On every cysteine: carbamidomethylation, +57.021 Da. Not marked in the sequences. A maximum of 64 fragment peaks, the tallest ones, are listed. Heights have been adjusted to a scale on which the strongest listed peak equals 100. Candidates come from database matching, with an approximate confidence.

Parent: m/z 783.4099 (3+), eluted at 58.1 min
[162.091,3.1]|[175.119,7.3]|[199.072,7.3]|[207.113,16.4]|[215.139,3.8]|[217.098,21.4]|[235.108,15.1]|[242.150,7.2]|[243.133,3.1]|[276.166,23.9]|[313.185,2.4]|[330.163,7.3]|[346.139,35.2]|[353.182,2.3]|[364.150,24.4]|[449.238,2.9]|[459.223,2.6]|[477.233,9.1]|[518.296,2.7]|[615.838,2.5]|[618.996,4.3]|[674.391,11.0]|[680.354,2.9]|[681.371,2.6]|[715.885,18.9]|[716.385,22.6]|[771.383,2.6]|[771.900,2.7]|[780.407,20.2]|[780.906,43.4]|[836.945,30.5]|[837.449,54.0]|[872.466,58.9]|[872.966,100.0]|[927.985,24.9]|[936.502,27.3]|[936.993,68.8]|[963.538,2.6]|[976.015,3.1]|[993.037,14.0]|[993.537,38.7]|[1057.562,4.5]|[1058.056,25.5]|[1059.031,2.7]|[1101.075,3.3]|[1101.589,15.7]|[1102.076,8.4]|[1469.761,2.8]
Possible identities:
#1 FSELQALEAEVAGLTDRLETR (0.99)
Mods: none | Formula: C101H166N28O36 | Theoretical neutral mass: 2347.2020 Da | Intensity explained: 71% | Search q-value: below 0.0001 | Residues whose order the peaks leave open: A9-E10, V11-D16, L18-E19
Annotated peaks: y1 175.119; a2 207.113; int. LT 215.139; b2-H2O 217.098; b2 235.108; int. LQ 242.150; int. EL 243.133; y2 276.166; int. LQA 313.185; int. SEL 330.163; b3-H2O 346.139; b3 364.150; a4 449.238; b4-H2O 459.223; b4 477.233; y4 518.296; y11^2 615.838; y5 674.391; y13^2 715.885; y13^2 iso1 716.385; y14-NH3^2 771.900; y14^2 780.407; y15^2 836.945; y15^2 iso1 837.449; y16^2 872.466; y16^2 iso1 872.966; y17-NH3^2 927.985; y17^2 936.502; y18^2 993.037; y19^2 1057.562; y20^2 1101.075

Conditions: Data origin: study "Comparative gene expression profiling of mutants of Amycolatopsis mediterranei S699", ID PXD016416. The analysed material came from Amycolatopsis mediterranei S699. Conditions of this sample: material: cells. The protease used was trypsin. The instrument in this experiment was Q Exactive.